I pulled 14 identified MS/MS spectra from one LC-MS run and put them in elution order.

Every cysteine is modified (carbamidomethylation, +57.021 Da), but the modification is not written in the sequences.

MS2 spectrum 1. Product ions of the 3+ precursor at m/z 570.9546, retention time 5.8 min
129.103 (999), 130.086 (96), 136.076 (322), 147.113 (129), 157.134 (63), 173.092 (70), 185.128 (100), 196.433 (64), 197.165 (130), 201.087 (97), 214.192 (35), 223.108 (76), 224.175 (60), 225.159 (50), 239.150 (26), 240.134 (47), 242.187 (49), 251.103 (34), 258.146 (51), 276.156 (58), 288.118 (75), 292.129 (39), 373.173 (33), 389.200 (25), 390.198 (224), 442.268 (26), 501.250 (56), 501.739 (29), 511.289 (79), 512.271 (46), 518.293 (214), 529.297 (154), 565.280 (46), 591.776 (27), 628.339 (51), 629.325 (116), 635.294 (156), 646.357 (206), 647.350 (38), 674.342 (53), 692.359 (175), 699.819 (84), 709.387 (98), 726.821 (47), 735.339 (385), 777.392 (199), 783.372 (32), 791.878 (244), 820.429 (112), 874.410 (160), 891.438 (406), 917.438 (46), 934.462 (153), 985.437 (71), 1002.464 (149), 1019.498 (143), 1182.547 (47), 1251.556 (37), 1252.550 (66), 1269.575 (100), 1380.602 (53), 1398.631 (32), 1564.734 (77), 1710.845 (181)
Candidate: KLAESYQNMQKNEK
Reliability: secure
Next best: -
Mass error: +0.8 ppm
Fragment assignments:
- 129.10: y1-H2O
- 130.09: y1-NH3
- 136.08: Y immonium
- 147.11: y1
- 157.13: int(LA-CO)
- 173.09: int(AE-CO)
- 185.13: int(LA)
- 201.09: int(AE)
- 214.19: a2
- 223.11: int(SY-CO)
- 224.18: b2-H2O
- 225.16: b2-NH3
- 242.19: b2
- 251.10: int(SY)
- 258.15: y2-H2O
- 276.16: y2
- 288.12: int(AES)
- 292.13: int(YQ)
- 373.17: y3-NH3
- 389.20: y6 2+
- 390.20: y3
- 442.27: b4
- 501.25: y8-H2O 2+
- 501.74: y8-NH3 2+
- 511.29: b5-H2O
- 512.27: b5-NH3
- 518.29: y4
- 529.30: b5
- 565.28: parent-NH3 3+
- 591.78: y9 2+
- 628.34: y5-H2O
- 629.33: y5-NH3
- 635.29: y10 2+
- 646.36: y5
- 674.34: b6-H2O
- 692.36: b6
- 699.82: y11 2+
- 726.82: y12-NH3 2+
- 735.34: y12 2+
- 777.39: y6
- 783.37: y13-NH3 2+
- 791.88: y13 2+
- 820.43: b7
- 874.41: y7-NH3
- 891.44: y7
- 917.44: b8-NH3
- 934.46: b8
- 1002.46: y8-NH3
- 1019.50: y8
- 1182.55: y9
- 1252.55: y10-NH3
- 1269.58: y10
- 1380.60: y11-H2O
- 1398.63: y11
- 1564.73: b13
- 1710.85: parent

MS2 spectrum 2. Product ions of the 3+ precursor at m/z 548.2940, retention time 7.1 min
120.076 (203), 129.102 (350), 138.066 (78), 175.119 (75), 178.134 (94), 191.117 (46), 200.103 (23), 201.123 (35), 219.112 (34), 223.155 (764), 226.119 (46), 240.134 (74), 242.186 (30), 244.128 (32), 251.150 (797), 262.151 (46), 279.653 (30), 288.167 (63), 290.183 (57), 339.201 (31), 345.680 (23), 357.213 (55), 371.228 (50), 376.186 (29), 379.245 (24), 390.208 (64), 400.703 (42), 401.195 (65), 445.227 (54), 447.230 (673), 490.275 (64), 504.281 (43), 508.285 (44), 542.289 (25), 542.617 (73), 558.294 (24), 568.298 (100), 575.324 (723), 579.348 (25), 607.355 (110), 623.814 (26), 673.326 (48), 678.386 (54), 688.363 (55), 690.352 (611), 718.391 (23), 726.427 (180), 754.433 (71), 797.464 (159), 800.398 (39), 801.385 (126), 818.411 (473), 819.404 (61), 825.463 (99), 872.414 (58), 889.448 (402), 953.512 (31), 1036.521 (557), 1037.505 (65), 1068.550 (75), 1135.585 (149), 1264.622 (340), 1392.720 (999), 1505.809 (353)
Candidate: HLKEVFAQDKGQSR
Reliability: secure
Next best: -
Mass error: +0.9 ppm
Fragment assignments:
- 175.12: y1
- 191.12: int(FA-CO)
- 200.10: int(AQ)
- 219.11: int(FA)
- 223.16: a2
- 242.19: int(LK)
- 244.13: int(DK)
- 251.15: b2
- 262.15: y2
- 279.65: y5-NH3 2+
- 288.17: y5 2+
- 339.20: int(KEV-H2O)
- 345.68: y6 2+
- 357.21: int(KEV)
- 371.23: int(LKE)
- 376.19: int(EVF)
- 379.25: b3
- 390.21: y3
- 400.70: y7-H2O 2+
- 401.20: y7-NH3 2+
- 445.23: y8 2+
- 447.23: y4
- 490.28: b4-H2O
- 504.28: int(KEVF)
- 508.29: b4
- 542.29: parent-H2O 3+
- 542.62: parent-NH3 3+
- 558.29: y5-NH3
- 568.30: y10 2+
- 575.32: y5
- 607.36: b5
- 623.81: y11-H2O 2+
- 673.33: y6-NH3
- 690.35: y6
- 797.46: a7
- 800.40: y7-H2O
- 801.39: y7-NH3
- 818.41: y7
- 825.46: b7
- 872.41: y8-NH3
- 889.45: y8
- 953.51: b8
- 1036.52: y9
- 1068.55: b9
- 1135.59: y10
- 1264.62: y11
- 1392.72: y12
- 1505.81: y13

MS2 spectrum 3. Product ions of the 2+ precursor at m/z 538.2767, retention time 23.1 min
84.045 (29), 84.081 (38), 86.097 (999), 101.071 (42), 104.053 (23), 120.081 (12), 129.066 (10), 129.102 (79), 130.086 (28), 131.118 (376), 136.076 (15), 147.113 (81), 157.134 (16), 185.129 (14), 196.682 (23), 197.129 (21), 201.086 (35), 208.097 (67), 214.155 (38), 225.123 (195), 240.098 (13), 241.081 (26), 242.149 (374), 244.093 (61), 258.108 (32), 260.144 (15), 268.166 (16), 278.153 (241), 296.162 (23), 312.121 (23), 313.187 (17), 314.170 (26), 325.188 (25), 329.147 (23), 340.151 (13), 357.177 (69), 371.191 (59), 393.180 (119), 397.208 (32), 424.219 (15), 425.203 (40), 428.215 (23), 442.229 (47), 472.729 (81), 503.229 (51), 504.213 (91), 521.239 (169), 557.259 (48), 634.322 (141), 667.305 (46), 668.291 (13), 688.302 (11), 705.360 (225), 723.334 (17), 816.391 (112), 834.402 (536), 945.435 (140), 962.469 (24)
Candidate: LQEAIQDMK
Reliability: secure
Next best: -
Mass error: +0.8 ppm
Fragment assignments:
- 84.05: E-H2O immonium
- 84.08: K-NH3 immonium
- 86.10: L/I immonium
- 101.07: Q immonium
- 104.05: M immonium
- 129.10: y1-H2O
- 130.09: y1-NH3
- 147.11: y1
- 157.13: int(AI-CO)
- 185.13: int(AI)
- 201.09: int(EA)
- 214.16: a2
- 225.12: b2-NH3
- 240.10: int(QE-H2O)
- 242.15: b2
- 244.09: int(QD)
- 258.11: int(QE)
- 260.14: y2-H2O
- 278.15: y2
- 296.16: int(EAI-H2O)
- 313.19: int(AIQ)
- 314.17: int(EAI)
- 329.15: int(QEA)
- 357.18: int(IQD)
- 371.19: b3
- 393.18: y3
- 424.22: b4-H2O
- 425.20: b4-NH3
- 428.22: int(AIQD)
- 442.23: b4
- 472.73: y8-H2O 2+
- 503.23: y4-H2O
- 504.21: y4-NH3
- 521.24: y4
- 634.32: y5
- 705.36: y6
- 816.39: y7-H2O
- 834.40: y7
- 945.44: y8-NH3
- 962.47: y8

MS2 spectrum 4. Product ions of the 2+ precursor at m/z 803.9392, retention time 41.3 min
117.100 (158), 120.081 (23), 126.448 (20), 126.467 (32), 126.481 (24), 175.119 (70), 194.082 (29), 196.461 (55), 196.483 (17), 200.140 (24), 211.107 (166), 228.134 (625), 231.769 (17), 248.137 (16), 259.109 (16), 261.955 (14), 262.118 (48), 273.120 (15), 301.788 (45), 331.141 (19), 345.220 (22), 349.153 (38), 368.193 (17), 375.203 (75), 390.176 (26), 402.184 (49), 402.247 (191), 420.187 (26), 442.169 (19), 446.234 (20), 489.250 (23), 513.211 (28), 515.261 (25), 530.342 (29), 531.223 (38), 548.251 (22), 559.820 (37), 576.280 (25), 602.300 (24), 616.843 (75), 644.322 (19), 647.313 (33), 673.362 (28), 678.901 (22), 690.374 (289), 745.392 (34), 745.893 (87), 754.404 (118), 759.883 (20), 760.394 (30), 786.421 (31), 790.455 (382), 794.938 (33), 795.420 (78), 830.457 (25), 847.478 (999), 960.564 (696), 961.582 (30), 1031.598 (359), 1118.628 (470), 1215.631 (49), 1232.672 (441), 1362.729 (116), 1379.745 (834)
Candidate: VQFNSALGPYKGGLR
Reliability: secure
Next best: -
Mass error: +0.7 ppm
Fragment assignments:
- 120.08: F immonium
- 175.12: y1
- 200.14: a2
- 211.11: b2-NH3
- 228.13: b2
- 262.12: int(FN)
- 273.12: int(NSA)
- 331.14: int(FNS-H2O)
- 345.22: y3
- 349.15: int(FNS)
- 375.20: b3
- 390.18: int(QFN)
- 402.25: y4
- 420.19: int(FNSA)
- 489.25: b4
- 530.34: y5
- 559.82: y11 2+
- 576.28: b5
- 616.84: y12 2+
- 647.31: b6
- 690.37: y13 2+
- 745.39: y14-H2O 2+
- 745.89: y14-NH3 2+
- 754.40: y14 2+
- 760.39: b7
- 790.46: y7
- 794.94: parent-H2O 2+
- 795.42: parent-NH3 2+
- 830.46: y8-NH3
- 847.48: y8
- 960.56: y9
- 1031.60: y10
- 1118.63: y11
- 1232.67: y12
- 1362.73: y13-NH3
- 1379.75: y13

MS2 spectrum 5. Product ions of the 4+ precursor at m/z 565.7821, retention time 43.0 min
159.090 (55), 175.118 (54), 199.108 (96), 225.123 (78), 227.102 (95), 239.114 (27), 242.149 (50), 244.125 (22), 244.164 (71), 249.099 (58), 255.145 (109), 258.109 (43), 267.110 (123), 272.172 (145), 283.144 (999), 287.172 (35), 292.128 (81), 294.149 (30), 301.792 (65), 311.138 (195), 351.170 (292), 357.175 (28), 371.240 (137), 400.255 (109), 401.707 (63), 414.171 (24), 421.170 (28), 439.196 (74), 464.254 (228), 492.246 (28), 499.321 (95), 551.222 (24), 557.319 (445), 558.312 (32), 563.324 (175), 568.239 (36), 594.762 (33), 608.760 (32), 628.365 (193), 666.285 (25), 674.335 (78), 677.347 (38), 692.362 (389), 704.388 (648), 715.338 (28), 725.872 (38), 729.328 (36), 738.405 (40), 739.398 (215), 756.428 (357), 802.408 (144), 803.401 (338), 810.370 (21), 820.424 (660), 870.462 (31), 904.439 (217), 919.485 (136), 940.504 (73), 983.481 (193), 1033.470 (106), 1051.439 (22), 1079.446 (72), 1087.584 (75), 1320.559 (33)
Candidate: LQHESQSPHEFHVFWVPR
Reliability: secure
Next best: -
Mass error: +0.9 ppm
Fragment assignments:
- 159.09: W immonium
- 175.12: y1
- 225.12: b2-NH3
- 242.15: b2
- 255.15: y2-NH3
- 272.17: y2
- 371.24: y3
- 557.32: y4
- 677.35: y10 2+
- 704.39: y5
- 725.87: y11 2+
- 729.33: b12 2+
- 810.37: b7
- 940.50: y7
- 1087.58: y8
Probable co-eluting peptide: FYQEVLGM(ox)K (2+, m/z 565.78): y2 294.15, b2 311.14, y3 351.17, b3 439.20, y4 464.25, y5 563.32, b4 568.24, y6 692.36, y7 820.42, y8 983.48

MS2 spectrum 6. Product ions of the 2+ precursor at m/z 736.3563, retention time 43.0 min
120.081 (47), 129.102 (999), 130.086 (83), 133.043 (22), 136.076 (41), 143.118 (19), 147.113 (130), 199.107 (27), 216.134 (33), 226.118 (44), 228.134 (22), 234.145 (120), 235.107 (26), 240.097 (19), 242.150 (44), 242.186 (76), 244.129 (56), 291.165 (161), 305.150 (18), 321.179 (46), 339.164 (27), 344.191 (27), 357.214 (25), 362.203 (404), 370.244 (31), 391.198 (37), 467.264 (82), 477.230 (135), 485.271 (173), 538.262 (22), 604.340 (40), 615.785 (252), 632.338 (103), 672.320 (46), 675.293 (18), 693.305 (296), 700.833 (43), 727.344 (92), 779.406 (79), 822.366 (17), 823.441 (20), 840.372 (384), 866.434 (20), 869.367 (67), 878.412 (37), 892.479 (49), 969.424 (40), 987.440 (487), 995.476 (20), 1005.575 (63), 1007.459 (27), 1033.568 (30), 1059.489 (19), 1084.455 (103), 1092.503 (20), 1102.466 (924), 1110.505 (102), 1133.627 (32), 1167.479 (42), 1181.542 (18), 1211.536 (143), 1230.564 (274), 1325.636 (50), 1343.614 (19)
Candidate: AGIKDFFSEDAGSK
Reliability: secure
Next best: -
Mass error: -0.7 ppm
Fragment assignments:
- 120.08: F immonium
- 129.10: y1-H2O
- 130.09: y1-NH3
- 147.11: y1
- 216.13: y2-H2O
- 234.15: y2
- 235.11: int(FS)
- 242.15: b3
- 242.19: int(IK)
- 244.13: int(KD)
- 291.17: y3
- 344.19: y4-H2O
- 357.21: int(IKD)
- 362.20: y4
- 370.24: b4
- 391.20: int(KDF)
- 467.26: b5-H2O
- 477.23: y5
- 485.27: b5
- 538.26: int(KDFF)
- 604.34: a6
- 615.79: y11 2+
- 632.34: b6
- 672.32: y12 2+
- 675.29: y7-H2O
- 693.31: y7
- 700.83: y13 2+
- 727.34: parent-H2O 2+
- 779.41: b7
- 822.37: y8-H2O
- 840.37: y8
- 866.43: b8
- 969.42: y9-H2O
- 987.44: y9
- 995.48: b9
- 1084.46: y10-H2O
- 1092.50: b10-H2O
- 1102.47: y10
- 1110.51: b10
- 1181.54: b11
- 1230.56: y11
- 1325.64: y12-H2O

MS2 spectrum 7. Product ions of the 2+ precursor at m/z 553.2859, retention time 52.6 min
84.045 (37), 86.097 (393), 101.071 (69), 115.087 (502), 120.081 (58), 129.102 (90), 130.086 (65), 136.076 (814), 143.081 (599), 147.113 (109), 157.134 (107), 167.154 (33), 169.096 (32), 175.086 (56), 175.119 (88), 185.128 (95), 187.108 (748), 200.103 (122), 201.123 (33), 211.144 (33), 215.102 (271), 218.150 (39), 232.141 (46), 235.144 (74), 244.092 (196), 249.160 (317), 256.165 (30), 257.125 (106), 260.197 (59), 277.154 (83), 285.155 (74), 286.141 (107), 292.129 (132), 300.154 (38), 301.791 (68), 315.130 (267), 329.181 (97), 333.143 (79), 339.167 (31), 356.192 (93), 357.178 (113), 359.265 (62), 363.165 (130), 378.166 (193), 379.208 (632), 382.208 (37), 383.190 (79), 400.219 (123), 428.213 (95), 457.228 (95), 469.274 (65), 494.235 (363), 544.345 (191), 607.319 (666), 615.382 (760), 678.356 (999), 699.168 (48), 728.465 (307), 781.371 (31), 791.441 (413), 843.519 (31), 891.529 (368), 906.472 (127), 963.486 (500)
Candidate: AAGDLALDFGR
Reliability: secure
Next best: -
Mass error: +0.8 ppm
Fragment assignments:
- 86.10: L/I immonium
- 115.09: a2
- 120.08: F immonium
- 143.08: b2
- 157.13: int(LA-CO)
- 175.12: y1
- 185.13: int(LA)
- 200.10: b3
- 232.14: y2
- 244.09: int(AGD)
- 286.14: int(GDL)
- 300.15: int(DLA)
- 315.13: b4
- 357.18: int(AGDL)
- 379.21: y3
- 400.22: a5
- 428.21: b5
- 494.24: y4
- 607.32: y5
- 678.36: y6
- 791.44: y7
- 906.47: y8
- 963.49: y9

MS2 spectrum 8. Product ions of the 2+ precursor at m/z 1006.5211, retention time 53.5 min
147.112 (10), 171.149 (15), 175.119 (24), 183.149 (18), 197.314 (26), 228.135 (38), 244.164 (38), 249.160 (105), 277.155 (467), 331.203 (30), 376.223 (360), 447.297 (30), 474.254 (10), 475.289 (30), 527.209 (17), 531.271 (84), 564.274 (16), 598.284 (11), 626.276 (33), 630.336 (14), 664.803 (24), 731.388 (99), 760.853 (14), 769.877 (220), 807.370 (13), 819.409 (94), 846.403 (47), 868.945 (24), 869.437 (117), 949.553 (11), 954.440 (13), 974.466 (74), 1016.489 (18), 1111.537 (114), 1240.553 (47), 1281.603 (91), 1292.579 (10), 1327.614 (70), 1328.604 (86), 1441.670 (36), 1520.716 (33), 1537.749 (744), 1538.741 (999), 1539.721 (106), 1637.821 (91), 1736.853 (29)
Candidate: YLVVPISEHQDTVGPMAR
Reliability: secure
Next best: -
Mass error: +3.9 ppm
Fragment assignments:
- 175.12: y1
- 249.16: a2
- 277.16: b2
- 376.22: b3
- 447.30: a4
- 474.25: y4
- 475.29: b4
- 531.27: y5
- 564.27: int(PISEH)
- 630.34: y6
- 731.39: y7
- 760.85: y14-NH3 2+
- 846.40: y8
- 974.47: y9
- 1111.54: y10
- 1240.55: y11
- 1327.61: y12
- 1520.72: y14-NH3
- 1537.75: y14
- 1538.74: y14 isotope

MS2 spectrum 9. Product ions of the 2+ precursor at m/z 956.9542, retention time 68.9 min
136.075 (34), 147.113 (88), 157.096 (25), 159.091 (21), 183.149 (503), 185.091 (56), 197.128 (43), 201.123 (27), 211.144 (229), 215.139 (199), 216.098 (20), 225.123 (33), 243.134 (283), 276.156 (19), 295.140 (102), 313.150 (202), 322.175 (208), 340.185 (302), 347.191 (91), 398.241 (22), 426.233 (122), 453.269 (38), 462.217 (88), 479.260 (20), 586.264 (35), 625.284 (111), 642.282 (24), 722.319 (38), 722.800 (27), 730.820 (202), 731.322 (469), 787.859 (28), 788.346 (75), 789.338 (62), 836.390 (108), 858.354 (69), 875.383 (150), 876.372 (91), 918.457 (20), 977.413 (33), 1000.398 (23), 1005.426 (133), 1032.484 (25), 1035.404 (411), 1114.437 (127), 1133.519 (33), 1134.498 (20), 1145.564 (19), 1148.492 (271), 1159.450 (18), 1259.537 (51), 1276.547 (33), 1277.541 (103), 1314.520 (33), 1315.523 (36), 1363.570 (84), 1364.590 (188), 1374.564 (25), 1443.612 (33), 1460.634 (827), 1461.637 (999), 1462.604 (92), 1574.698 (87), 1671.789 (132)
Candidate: ELPLPSQICSYYDAEK
Reliability: secure
Next best: -
Mass error: +0.7 ppm
Fragment assignments:
- 136.08: Y immonium
- 147.11: y1
- 157.10: int(PS-CO)
- 183.15: int(LP-CO)
- 185.09: int(PS)
- 211.14: int(LP)
- 215.14: a2
- 216.10: int(SQ)
- 225.12: b2-H2O
- 243.13: b2
- 276.16: y2
- 295.14: int(PSQ-H2O)
- 313.15: int(PSQ)
- 322.18: b3-H2O
- 340.19: b3
- 347.19: y3
- 426.23: int(LPSQ)
- 453.27: b4
- 462.22: y4
- 586.26: int(PSQIC)
- 625.28: y5
- 730.82: y12 2+
- 788.35: y6
- 858.35: y7-NH3
- 875.38: y7
- 1035.40: y8
- 1148.49: y9
- 1259.54: y10-NH3
- 1276.55: y10
- 1363.57: y11
- 1443.61: y12-NH3
- 1460.63: y12
- 1461.64: y12 isotope

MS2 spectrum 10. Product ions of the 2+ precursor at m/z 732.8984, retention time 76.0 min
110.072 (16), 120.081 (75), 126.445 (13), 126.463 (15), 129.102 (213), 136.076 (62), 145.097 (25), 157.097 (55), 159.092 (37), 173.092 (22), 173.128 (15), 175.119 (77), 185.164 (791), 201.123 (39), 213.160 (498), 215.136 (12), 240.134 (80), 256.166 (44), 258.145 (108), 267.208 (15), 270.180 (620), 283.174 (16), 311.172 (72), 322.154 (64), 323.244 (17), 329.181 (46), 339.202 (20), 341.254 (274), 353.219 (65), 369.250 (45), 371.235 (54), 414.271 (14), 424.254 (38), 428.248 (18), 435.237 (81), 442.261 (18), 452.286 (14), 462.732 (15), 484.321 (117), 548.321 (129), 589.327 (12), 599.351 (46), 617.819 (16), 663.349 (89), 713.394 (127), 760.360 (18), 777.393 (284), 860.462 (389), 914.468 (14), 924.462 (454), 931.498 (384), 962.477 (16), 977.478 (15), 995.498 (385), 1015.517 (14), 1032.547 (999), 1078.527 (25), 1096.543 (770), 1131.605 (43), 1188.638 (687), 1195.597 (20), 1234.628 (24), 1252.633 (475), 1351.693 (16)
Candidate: LVGVTAFNDLLM(ox)R
Reliability: secure
Next best: -
Mass error: +1.1 ppm
Fragment assignments:
- 120.08: F immonium
- 129.10: int(VG-CO)
- 145.10: int(TA-CO)
- 157.10: int(VG)
- 173.09: int(TA)
- 173.13: int(VT-CO)
- 175.12: y1
- 185.16: a2
- 201.12: int(VT)
- 213.16: b2
- 240.13: int(GVT-H2O)
- 256.17: int(VGV)
- 258.15: int(GVT)
- 270.18: b3
- 322.15: y2
- 329.18: int(GVTA)
- 341.25: a4
- 369.25: b4
- 435.24: y3
- 452.29: b5-H2O
- 462.73: y7 2+
- 484.32: y4-CH4SO
- 548.32: y4
- 599.35: y5-CH4SO
- 617.82: y11-H2O 2+
- 663.35: y5
- 713.39: y6-CH4SO
- 760.36: y6-NH3
- 777.39: y6
- 860.46: y7-CH4SO
- 924.46: y7
- 931.50: y8-CH4SO
- 977.48: y8-H2O
- 995.50: y8
- 1032.55: y9-CH4SO
- 1078.53: y9-H2O
- 1096.54: y9
- 1188.64: y11-CH4SO
- 1234.63: y11-H2O
- 1252.63: y11
- 1351.69: y12

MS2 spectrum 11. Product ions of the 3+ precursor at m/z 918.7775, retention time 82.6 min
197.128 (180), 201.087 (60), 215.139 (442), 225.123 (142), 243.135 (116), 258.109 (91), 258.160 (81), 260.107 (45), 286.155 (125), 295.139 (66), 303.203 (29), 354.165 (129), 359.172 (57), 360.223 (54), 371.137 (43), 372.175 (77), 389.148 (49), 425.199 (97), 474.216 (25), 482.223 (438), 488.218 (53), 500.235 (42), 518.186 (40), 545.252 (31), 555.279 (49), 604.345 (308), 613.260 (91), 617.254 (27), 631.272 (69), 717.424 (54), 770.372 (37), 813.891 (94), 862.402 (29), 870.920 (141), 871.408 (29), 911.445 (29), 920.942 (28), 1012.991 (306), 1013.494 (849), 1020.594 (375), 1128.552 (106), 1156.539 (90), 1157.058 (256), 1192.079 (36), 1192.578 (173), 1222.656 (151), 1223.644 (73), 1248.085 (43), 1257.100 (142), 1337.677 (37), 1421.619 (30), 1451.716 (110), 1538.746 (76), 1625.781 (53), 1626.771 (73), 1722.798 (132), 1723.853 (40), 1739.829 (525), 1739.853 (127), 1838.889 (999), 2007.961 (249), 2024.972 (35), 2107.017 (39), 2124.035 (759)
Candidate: EIEAGMVWVNSSNDSDFRIPFGGVK
Reliability: secure
Next best: -
Mass error: -0.5 ppm
Fragment assignments:
- 201.09: int(EA)
- 215.14: a2
- 225.12: b2-H2O
- 243.14: b2
- 258.11: int(EAG)
- 258.16: int(VW-CO)
- 260.11: int(AGM)
- 286.16: int(VW)
- 303.20: y3
- 354.17: b3-H2O
- 359.17: int(AGMV)
- 360.22: y4
- 372.18: b3
- 389.15: int(EAGM)
- 425.20: b4-H2O
- 474.22: int(GMVW)
- 482.22: b5-H2O
- 500.24: b5
- 604.35: y6
- 613.26: b6-H2O
- 631.27: b6
- 717.42: y7
- 911.45: y17-NH3 2+
- 1012.99: y18 2+
- 1020.59: y9
- 1156.54: y21 2+
- 1192.08: y22 2+
- 1222.66: y11
- 1248.09: y23-NH3 2+
- 1337.68: y12
- 1451.72: y13
- 1538.75: y14
- 1625.78: y15
- 1722.80: y16-NH3
- 1739.83: y16
- 1838.89: y17
- 2007.96: y18-NH3
- 2024.97: y18
- 2107.02: y19-NH3
- 2124.04: y19

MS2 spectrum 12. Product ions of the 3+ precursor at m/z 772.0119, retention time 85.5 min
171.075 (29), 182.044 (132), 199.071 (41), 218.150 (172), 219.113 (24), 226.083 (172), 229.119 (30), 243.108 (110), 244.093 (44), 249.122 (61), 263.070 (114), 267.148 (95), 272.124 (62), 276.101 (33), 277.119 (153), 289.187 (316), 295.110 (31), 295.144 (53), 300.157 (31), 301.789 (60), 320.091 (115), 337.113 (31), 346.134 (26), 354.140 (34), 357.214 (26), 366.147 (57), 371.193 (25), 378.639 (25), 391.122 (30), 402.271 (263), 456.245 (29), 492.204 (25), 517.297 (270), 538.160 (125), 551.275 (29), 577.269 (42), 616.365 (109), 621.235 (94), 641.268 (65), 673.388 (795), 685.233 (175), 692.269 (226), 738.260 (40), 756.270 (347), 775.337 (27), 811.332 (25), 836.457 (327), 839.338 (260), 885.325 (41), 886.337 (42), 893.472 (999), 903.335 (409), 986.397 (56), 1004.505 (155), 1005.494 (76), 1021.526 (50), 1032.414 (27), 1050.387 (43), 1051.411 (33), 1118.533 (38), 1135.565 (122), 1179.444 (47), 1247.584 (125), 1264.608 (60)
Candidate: DM(ox)GAM(ox)FAFFENQGYGVDIAAK
Reliability: secure
Next best: -
Mass error: +2.4 ppm
Fragment assignments:
- 199.07: b2-CH4SO
- 218.15: y2
- 219.11: int(FA)
- 226.08: int(EN-H2O)
- 229.12: int(DI)
- 243.11: int(NQ)
- 244.09: int(EN)
- 249.12: int(FE-CO)
- 263.07: b2
- 267.15: int(FF-CO)
- 272.12: int(GVD)
- 276.10: int(M(ox)GA)
- 277.12: int(FE)
- 289.19: y3
- 295.11: int(M(ox)F)
- 295.14: int(FF)
- 300.16: int(DIA)
- 320.09: b3
- 366.15: int(AM(ox)F)
- 371.19: int(DIAA)
- 391.12: b4
- 402.27: y4
- 517.30: y5
- 538.16: b5
- 616.37: y6
- 621.24: b6-CH4SO
- 673.39: y7
- 685.23: b6
- 692.27: b7-CH4SO
- 738.26: b7-H2O
- 756.27: b7
- 836.46: y8
- 839.34: b8-CH4SO
- 885.33: b8-H2O
- 893.47: y9
- 903.34: b8
- 1004.51: y10-NH3
- 1021.53: y10
- 1118.53: y11-NH3
- 1135.57: y11
- 1179.44: b10
- 1247.58: y12-NH3
- 1264.61: y12

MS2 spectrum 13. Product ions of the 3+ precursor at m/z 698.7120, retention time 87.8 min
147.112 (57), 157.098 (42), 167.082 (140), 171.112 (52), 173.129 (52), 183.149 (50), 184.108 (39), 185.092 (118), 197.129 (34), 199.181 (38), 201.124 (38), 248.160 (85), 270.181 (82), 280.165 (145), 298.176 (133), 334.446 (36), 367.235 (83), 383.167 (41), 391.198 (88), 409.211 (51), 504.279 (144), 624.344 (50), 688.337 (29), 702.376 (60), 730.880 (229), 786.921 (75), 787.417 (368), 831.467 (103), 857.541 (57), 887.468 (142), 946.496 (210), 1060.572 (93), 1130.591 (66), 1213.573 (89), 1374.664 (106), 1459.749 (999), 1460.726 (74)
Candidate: (pyro)-QIPSLIGSGGAALDALRNETK
Reliability: probable
Next best: -
Mass error: +1.2 ppm
Fragment assignments:
- 147.11: y1
- 157.10: int(PS-CO)
- 167.08: int(PS-H2O)
- 171.11: int(IG)
- 173.13: int(SL-CO)
- 185.09: int(PS)
- 197.13: a2
- 201.12: int(SL)
- 248.16: y2
- 280.17: int(IPS-H2O)
- 298.18: int(IPS)
- 391.20: b4-H2O
- 409.21: b4
- 504.28: b5-H2O
- 786.92: y16 2+
- 831.47: y7
- 946.50: y8
- 1459.75: y15

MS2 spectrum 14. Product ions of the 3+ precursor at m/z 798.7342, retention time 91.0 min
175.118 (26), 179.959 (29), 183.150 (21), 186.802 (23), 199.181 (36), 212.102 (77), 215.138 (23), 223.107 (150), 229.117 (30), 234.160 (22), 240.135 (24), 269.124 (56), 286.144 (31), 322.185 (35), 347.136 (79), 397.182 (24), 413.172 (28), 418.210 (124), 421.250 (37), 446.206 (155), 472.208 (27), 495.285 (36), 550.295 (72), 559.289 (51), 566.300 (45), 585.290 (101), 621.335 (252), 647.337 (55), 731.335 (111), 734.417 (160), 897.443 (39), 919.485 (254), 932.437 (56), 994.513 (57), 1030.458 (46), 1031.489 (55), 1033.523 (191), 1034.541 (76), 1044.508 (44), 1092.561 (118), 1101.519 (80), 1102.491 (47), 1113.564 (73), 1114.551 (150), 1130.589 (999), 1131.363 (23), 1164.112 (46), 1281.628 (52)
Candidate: AAM(ox)GVIGDLADAYPNGQLAEVFR
Reliability: secure
Next best: -
Mass error: +5.1 ppm
Fragment assignments:
- 175.12: y1
- 212.10: int(PN)
- 229.12: int(DL)
- 269.12: int(PNG)
- 322.19: y2
- 347.14: b4
- 397.18: int(PNGQ)
- 418.21: a5
- 421.25: y3
- 446.21: b5
- 550.30: y4
- 559.29: b6
- 621.34: y5
- 647.34: y11 2+
- 731.34: b8
- 734.42: y6
- 897.44: b10-H2O
- 919.49: y8
- 1044.51: y20-NH3 2+
- 1101.52: b12
- 1113.56: y10-NH3
- 1130.59: y10

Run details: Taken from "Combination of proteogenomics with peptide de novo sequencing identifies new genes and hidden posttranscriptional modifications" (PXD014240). Taxon: Sordaria macrospora. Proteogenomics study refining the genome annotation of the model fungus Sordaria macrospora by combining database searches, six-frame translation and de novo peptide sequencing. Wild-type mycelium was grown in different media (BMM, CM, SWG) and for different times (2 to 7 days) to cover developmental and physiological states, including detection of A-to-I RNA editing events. Recorded for this sample: strain: R19027 (wild type); genotype: wild type; genome: PRJNA391581; material: mycelium; time: 7 days; medium: BMM liquid medium; method: trypsin digestion, pH 8. Protease: trypsin.